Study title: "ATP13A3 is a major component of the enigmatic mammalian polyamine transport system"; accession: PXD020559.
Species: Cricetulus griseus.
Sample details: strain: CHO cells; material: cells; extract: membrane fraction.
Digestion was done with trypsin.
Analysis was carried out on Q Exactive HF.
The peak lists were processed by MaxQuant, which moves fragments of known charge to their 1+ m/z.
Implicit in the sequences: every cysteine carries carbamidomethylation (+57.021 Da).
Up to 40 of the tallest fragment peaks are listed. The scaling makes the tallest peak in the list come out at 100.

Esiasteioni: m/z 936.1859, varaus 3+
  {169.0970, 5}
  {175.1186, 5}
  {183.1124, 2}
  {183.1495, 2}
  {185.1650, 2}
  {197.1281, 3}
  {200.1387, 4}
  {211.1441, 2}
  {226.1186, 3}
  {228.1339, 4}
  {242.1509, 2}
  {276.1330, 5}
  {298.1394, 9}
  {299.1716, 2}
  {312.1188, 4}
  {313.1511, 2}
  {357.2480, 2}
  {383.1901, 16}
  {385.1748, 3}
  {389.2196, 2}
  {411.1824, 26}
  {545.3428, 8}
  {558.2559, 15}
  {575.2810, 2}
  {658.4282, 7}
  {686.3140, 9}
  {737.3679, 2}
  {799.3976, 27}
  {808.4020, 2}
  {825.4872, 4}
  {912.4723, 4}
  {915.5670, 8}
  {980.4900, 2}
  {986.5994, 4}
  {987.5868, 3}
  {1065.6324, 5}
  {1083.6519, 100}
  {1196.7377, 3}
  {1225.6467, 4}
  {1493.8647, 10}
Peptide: (pyro)-QEAVFQLLGGISSPAEIPAGSILGLTVR
How sure: 99%
Modified residues: cyclisation to pyroglutamate on the N-terminus
Molecular formula: C127H208N32O39
Calculated monoisotopic mass: 2805.5276 Da
Intensity explained: 90%
Cleavages seen: 14 of 27
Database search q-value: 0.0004
Residues whose order the peaks leave open: Q1-A3, G9-S13, P14-E16, G20-I22, G24-V27
Peak labels: 175.1186 y_1, 545.3428 y_5, 658.4282 y_6, 915.5670 y_9, 986.5994 y_10, 1083.6519 y_11, 1196.7377 y_12, 1493.8647 y_15, 312.1188 b_3, 411.1824 b_4, 558.2559 b_5, 686.3140 b_6, 799.3976 b_7, 912.4723 b_8, 1065.6324 y_11-H2O, 383.1901 a_4, 169.0970 int(PA), 183.1495 int(IP-CO), 211.1441 int(IP), 226.1186 int(PAG), 228.1339 int(LGG), 242.1509 int(QL), 276.1330 int(FQ), 298.1394 int(PAE), 313.1511 int(PAGS), 385.1748 int(SPAE), 389.2196 int(FQL)